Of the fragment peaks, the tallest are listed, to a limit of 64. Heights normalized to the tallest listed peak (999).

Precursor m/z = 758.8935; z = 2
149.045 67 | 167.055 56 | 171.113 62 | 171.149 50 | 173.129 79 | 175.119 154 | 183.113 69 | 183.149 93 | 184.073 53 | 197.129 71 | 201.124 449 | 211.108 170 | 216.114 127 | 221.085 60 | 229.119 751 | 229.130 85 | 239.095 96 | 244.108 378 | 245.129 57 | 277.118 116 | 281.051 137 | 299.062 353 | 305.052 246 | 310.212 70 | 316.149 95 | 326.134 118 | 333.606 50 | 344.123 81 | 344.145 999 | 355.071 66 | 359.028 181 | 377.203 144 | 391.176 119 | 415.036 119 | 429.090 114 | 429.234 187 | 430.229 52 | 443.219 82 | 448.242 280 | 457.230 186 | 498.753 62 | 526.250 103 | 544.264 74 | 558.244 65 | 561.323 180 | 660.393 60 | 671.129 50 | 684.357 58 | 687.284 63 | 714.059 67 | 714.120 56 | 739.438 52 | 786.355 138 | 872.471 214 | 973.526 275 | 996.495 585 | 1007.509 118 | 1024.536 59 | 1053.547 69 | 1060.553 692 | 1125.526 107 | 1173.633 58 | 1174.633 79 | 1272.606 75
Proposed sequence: [+27.9949]-SLDLSTDPVLATEK
Confidence: 75%
Other candidates: S[+27.9949]LDLSTDPVLATEK, probability 10%
Positional isomers that this scan does not fully resolve.
Species: Mus musculus | Precursor neutral mass: 1515.772 Da
Peak identities (best match): y3+ (377.203); y4+ (448.242); y5+ (561.323); y6+ (660.393); y8+ (872.471); y9+ (973.526); y10+ (1060.553); y11+ (1173.633); b2+ (229.119); b3+ (344.145); b4+ (457.230); b5+ (544.264); y4-H2O+ (430.229); y7-H2O+ (739.438); b2-H2O+ (211.108); b3-H2O+ (326.134); b5-H2O+ (526.250); a2+ (201.124); a3+ (316.149); a4+ (429.234); int(PV) (197.129); int(PVL) (310.212); y11+ 13C (1174.633)

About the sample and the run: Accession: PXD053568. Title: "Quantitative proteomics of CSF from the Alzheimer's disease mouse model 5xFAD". Taxon: Mus musculus. The study tests how amyloid pathology in the 5xFAD Alzheimer's disease mouse model changes the cerebrospinal fluid proteome, using an improved CSF collection method. CSF from 7-month-old 5xFAD mice and wild-type littermates (n = 5 each) was analysed by label-free LC-MS/MS with both data-dependent and data-independent acquisition. Recorded for this sample: material: cerebrospinal fluid. Peptides were generated by digestion with trypsin. Spectra from Q Exactive HF, fragmentation method HCD.